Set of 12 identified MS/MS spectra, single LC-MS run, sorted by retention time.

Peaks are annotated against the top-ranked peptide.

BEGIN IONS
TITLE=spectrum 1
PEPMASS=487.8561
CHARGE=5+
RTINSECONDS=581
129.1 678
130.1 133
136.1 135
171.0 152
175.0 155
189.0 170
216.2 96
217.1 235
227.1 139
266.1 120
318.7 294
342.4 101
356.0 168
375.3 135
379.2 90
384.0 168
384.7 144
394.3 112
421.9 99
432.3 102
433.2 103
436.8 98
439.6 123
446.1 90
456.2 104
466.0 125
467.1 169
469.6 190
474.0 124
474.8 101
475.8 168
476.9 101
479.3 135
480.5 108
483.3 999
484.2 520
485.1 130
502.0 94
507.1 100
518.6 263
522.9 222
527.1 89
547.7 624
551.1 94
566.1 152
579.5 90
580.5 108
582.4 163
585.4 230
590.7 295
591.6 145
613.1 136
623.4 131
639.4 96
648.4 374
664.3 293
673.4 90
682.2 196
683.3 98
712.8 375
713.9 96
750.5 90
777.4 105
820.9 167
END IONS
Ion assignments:
- 483.3: y8++
- 547.7: y14+++ or y9++
- 712.8: y12++
- 648.4: y11++
- 590.7: y10++
- 682.2: b6
- 820.9: y14++
- 175.0: y1
- 777.4: y13++ or b7-H2O
- 683.3: b6 13C
Possible sequences:
1) KPEEPTLSEEDSKPTPNKRPR (0.99)
Modified residues: none | Protein match: Hpr1 (Hpr1, Q9VNI8) | Neutral mass: 2434.244 Da

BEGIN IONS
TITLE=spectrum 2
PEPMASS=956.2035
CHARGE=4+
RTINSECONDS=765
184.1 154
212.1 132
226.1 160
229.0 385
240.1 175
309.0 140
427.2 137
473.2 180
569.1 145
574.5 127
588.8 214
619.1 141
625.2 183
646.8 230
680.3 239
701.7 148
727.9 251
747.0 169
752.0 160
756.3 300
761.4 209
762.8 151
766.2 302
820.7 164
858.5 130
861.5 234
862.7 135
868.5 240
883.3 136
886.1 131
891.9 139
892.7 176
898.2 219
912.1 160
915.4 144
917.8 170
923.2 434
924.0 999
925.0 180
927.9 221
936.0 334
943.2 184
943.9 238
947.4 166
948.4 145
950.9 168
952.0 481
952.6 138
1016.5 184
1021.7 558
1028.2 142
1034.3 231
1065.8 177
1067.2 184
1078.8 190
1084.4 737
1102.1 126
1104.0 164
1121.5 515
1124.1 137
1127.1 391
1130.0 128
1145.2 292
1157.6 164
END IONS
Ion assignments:
- 1084.4: y34+++
- 1021.7: y32+++
- 952.0: prec-H2O++++
- 923.2: y19++
- 1127.1: y35+++
- 229.0: b2
- 936.0: y29+++
- 861.5: y8
- 646.8: y13++
- 473.2: y4
- 427.2: b4-NH3
- 883.3: y27+++
- 862.7: y8 13C
- 212.1: b2-NH3
- 574.5: y5
Possible sequences:
1) NNSQQSTGTVASTGTTPSKENEAPAAAASDSTGETPTKK (0.90)
Modified residues: none | Protein match: LD31448p (Dmel\CG8149, Q9VHC8) | Neutral mass: 3820.785 Da

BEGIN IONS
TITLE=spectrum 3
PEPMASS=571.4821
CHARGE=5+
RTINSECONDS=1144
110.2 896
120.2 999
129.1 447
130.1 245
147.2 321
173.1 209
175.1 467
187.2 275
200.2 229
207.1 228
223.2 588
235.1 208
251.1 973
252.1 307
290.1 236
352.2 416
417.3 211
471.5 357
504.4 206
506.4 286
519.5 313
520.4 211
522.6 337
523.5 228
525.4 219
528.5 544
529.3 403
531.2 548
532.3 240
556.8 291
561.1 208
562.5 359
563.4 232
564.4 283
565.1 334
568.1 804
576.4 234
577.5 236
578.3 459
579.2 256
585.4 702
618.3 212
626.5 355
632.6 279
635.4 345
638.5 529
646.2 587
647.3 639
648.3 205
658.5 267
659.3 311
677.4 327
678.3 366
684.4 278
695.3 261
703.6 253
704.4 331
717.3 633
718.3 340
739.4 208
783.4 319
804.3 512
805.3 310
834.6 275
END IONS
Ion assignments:
- 120.2: imm(F)
- 251.1: b2
- 568.1: prec-H2O^5
- 585.4: b10++
- 717.3: y6
- 223.2: a2
- 646.2: y5
- 531.2: y4
- 804.3: y7
- 175.1: y1
- 578.3: b5
- 352.2: b3
- 718.3: y6 13C
- 677.4: b6
- 659.3: b6-H2O or b11++
- 805.3: y7 13C
- 532.3: y4 13C
- 290.1: b5++
- 417.3: y3
Possible sequences:
1) HLTPEVQHNIFMHTINHSADNLER (0.99)
Modified residues: none | Protein match: Integrator complex subunit 10 (IntS10, Q9VZM7) | Neutral mass: 2852.374 Da

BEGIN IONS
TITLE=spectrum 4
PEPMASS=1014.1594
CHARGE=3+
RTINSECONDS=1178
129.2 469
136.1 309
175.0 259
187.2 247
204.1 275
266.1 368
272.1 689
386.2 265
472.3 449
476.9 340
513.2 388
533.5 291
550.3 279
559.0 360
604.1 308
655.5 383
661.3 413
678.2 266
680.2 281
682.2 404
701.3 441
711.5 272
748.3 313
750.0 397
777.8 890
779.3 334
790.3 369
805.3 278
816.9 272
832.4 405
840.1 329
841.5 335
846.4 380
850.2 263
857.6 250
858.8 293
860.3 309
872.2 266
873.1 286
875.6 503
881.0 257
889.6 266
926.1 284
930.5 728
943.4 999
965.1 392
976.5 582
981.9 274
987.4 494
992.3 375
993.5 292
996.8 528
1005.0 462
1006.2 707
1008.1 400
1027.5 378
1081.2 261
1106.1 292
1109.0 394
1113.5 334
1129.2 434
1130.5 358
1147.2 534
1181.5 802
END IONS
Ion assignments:
- 943.4: y8
- 777.8: y14++
- 1181.5: y22++
- 272.1: y2
- 661.3: y5
- 1008.1: prec-H2O+++
- 846.4: y7
- 992.3: b19++
- 266.1: b2
- 136.1: imm(Y)
- 386.2: y3
- 175.0: y1
Possible sequences:
1) QHQATLVYSSNVSAPNASQNPGQQFNPR (0.90)
Modified residues: none | Neutral mass: 3039.456 Da

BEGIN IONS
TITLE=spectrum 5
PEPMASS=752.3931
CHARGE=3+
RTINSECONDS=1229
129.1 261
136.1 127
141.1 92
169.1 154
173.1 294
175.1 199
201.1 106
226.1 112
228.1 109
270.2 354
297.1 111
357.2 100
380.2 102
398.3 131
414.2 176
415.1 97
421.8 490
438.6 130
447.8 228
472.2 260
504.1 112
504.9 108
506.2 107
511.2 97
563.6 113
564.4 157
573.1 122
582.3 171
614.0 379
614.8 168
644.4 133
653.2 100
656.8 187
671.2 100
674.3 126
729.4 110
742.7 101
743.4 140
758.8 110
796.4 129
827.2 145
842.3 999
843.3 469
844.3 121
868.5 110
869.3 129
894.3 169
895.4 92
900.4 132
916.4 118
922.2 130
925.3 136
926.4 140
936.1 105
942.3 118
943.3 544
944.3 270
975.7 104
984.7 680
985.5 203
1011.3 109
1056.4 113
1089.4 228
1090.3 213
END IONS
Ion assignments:
- 842.3: y8
- 984.7: y21++
- 943.3: y9
- 421.8: y8++
- 843.3: y8 13C
- 270.2: b3-H2O
- 944.3: y9 13C
- 175.1: y1 or b2
- 656.8: b15++ or y21+++
- 900.4: y19++
- 869.3: b10
- 674.3: y6
- 573.1: y5
- 1056.4: y10
- 729.4: y15++
- 936.1: y20++
Possible sequences:
1) SSLPAGATLAAGTTITPATSSSHR (0.90)
Modified residues: none | Protein match: Simjang, isoform E (simj, M9PF79) | Neutral mass: 2254.157 Da

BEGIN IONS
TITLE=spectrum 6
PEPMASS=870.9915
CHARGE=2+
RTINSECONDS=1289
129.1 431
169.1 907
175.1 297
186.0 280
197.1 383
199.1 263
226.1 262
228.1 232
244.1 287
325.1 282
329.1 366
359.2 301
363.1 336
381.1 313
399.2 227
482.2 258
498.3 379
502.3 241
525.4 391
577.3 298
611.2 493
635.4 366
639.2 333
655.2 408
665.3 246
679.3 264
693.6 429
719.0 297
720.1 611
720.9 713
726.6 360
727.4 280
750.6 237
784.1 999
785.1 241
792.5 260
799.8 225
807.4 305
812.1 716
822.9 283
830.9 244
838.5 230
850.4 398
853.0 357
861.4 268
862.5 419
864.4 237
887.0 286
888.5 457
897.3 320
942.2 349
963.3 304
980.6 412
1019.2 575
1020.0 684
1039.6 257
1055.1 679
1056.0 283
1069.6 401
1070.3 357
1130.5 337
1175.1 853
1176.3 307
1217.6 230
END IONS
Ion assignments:
- 611.2: b5
- 635.4: y5
- 1130.5: y10
- 807.4: y7
- 175.1: y1
- 226.1: b2-NH3
- 228.1: y2-H2O
- 399.2: b3
Possible sequences:
1) KNRPDLIPGDLIYAR (0.90)
Modified residues: none | Protein match: Exosome complex component RRP40 (Rrp40, Q8IPX7) | Neutral mass: 1739.968 Da

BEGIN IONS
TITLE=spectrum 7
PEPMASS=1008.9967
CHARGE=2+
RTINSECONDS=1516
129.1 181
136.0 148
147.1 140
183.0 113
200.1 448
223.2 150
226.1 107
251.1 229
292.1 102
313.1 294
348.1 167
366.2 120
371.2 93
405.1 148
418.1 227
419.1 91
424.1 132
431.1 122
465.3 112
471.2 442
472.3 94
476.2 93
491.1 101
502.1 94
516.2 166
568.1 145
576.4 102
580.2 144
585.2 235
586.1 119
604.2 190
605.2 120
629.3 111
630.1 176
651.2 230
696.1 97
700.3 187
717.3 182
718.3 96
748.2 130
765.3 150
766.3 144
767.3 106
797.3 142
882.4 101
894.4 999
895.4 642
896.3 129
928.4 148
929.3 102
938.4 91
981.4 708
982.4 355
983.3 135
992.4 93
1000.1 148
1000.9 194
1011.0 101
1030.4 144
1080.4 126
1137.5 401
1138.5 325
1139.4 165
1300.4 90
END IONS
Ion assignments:
- 651.2: b6
- 251.1: b2
- 418.1: y3
- 630.1: y5
- 348.1: b3-H2O
- 516.2: y4-NH3
- 765.3: b7
- 223.2: a2
- 1000.1: prec-H2O++
- 928.4: y8
- 366.2: b3
- 465.3: b4
- 929.3: y8 13C
Possible sequences:
1) HLDVADNPNLGQLPDGWR (0.90)
Modified residues: none | Neutral mass: 2015.979 Da

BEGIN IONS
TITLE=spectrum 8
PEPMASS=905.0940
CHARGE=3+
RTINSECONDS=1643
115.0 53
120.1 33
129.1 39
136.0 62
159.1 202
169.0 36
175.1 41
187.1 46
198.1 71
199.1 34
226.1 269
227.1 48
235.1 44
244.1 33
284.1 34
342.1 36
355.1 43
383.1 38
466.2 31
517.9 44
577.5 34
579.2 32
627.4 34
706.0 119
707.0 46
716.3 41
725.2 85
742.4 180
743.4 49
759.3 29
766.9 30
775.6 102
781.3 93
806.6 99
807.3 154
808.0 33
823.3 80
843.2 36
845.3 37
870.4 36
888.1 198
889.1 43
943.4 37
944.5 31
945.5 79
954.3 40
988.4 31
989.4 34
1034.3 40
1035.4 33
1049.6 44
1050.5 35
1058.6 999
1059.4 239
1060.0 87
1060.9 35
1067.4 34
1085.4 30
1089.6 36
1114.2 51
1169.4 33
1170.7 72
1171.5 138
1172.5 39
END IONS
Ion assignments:
- 1058.6: y8 or y17++
- 159.1: imm(W)
- 888.1: y14++
- 742.4: y12++
- 807.3: b7-NH3
- 1171.5: y9 or y19++
- 706.0: b12-H2O++ or y17+++
- 806.6: y13++
- 781.3: y19+++
- 945.5: y15++
- 136.0: imm(Y)
- 187.1: b2
- 355.1: b3-H2O
- 175.1: y1
- 383.1: y3-H2O
- 943.4: y7
- 169.0: b2-H2O
- 1085.4: b9-NH3
Possible sequences:
1) EGWPQPEDYQPTNIDVTWRPER (0.99)
Modified residues: none | Protein match: Nibrin (nbs, Q9VT40) | Neutral mass: 2712.260 Da

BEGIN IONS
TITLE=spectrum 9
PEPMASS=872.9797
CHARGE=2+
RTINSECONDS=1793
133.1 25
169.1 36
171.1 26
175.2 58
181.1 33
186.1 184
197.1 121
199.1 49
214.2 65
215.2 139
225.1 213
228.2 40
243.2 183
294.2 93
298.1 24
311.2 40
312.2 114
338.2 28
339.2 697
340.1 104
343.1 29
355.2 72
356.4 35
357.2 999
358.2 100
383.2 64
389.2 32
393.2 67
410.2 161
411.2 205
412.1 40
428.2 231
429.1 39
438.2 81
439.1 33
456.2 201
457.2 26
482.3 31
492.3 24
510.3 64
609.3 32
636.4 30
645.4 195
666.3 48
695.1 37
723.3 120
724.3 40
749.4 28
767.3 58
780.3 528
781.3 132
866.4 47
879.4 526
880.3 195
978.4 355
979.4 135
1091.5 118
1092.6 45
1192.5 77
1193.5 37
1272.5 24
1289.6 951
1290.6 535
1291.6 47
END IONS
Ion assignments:
- 357.2: b3
- 1289.6: y13
- 339.2: b3-H2O
- 1290.6: y13 13C
- 780.3: y8
- 879.4: y9
- 978.4: y10
- 428.2: a4
- 225.1: b2-H2O
- 456.2: b4
- 880.3: y9 13C
- 645.4: y13++
- 243.2: b2
- 215.2: a2
- 979.4: y10 13C
- 781.3: y8 13C
- 723.3: y7
- 1091.5: y11
- 358.2: b3 13C
- 438.2: b4-H2O
- 1192.5: y12
- 175.2: y1
- 767.3: b7
- 666.3: y6
- 866.4: b8
- 1092.6: y11 13C
- 724.3: y7 13C
- 1193.5: b13
- 609.3: y5
- 389.2: y3
- 749.4: b7-H2O
- 457.2: b4 13C
- 1272.5: y13-NH3
Possible sequences:
1) ELNVPTLVVGGGGYTLR (0.99)
Modified residues: none | Protein match: Histone deacetylase (HDAC3, Q9VNC2) | Neutral mass: 1743.945 Da

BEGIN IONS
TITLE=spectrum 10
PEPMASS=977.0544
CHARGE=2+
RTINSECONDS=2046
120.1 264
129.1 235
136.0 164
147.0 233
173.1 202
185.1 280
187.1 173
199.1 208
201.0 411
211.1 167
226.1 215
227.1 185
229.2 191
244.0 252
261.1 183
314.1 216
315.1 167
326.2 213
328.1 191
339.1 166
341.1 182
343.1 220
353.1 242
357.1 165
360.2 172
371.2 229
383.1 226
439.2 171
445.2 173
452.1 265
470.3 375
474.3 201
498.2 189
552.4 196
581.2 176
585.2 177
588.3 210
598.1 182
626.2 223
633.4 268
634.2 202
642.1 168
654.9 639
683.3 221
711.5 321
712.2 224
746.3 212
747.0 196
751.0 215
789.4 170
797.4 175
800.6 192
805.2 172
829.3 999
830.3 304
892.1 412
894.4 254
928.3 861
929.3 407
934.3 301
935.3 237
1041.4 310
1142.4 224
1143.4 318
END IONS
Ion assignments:
- 829.3: y7
- 928.3: y8
- 201.0: b2
- 929.3: y8 13C
- 470.3: b5
- 1041.4: y9
- 830.3: y7 13C
- 452.1: b5-H2O
- 894.4: b9-H2O
- 353.1: b4-H2O
- 371.2: b4
- 1142.4: y10
- 343.1: a4
- 314.1: b3
- 173.1: a2
Possible sequences:
1) SIIGVVELTIVPNSENLR (0.90)
Modified residues: none | Protein match: Transcription initiation factor TFIID subunit 2 (Taf2, Q24325) | Neutral mass: 1952.094 Da

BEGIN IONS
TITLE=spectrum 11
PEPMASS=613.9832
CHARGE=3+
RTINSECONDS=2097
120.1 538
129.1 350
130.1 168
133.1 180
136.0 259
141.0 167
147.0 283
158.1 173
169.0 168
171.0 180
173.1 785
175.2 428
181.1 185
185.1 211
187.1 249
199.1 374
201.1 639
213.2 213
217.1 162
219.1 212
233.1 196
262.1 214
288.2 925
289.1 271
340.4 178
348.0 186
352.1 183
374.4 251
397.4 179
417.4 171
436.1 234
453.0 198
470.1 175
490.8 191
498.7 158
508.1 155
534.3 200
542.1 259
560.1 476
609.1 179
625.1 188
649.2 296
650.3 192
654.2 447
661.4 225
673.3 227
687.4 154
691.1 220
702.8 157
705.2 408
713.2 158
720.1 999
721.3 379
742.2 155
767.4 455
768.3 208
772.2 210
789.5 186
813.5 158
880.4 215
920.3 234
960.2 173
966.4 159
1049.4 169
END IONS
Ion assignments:
- 173.1: a2
- 201.1: b2
- 120.1: imm(F)
- 767.4: y7
- 654.2: y6
- 129.1: y1-H2O
- 147.0: y1
- 289.1: y3
- 436.1: y4
- 880.4: y8
- 768.3: y7 13C
- 702.8: b14++
Possible sequences:
1) TVLDVGC(+57.02)GTGILSMFAAK (0.90)
Modified residues: carbamidomethylation on C7 | Neutral mass: 1838.928 Da

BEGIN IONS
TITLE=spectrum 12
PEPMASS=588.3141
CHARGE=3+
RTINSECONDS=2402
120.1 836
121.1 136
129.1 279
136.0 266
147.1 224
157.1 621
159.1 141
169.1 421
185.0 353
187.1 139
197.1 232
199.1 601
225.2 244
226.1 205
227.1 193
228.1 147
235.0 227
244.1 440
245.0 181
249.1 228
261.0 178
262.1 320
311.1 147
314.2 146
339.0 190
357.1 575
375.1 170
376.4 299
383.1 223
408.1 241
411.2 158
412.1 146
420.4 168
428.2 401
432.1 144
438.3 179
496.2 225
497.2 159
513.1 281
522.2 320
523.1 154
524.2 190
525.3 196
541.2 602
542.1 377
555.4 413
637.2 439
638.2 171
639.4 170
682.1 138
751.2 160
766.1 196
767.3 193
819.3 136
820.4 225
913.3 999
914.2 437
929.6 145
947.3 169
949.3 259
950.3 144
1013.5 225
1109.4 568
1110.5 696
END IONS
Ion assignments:
- 913.3: y7
- 120.1: imm(F)
- 157.1: a2
- 541.2: b5
- 1109.4: y9
- 244.1: y2-H2O
- 637.2: y5
- 914.2: y7 13C
- 555.4: y9++
- 428.2: b4
- 185.0: b2
- 522.2: y4
- 262.1: y2
- 376.4: b7++
- 147.1: y1
- 524.2: b5-NH3
- 638.2: y5 13C
- 375.1: y3
- 314.2: b3
Possible sequences:
1) AIENLLPVFEDFLDK (0.99)
Modified residues: none | Protein match: Lethal (3) 80Fj, isoform A (l(3)80Fj, Q7PLL6) | Neutral mass: 1761.920 Da

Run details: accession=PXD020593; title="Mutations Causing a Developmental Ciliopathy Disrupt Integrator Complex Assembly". Organisms in this study: Drosophila melanogaster and Homo sapiens. Sample conditions: strain: S2. Protease for the digest: trypsin. Analysis was carried out on Orbitrap Fusion. Fragment masses are of low resolution, good to about 0.5 m/z.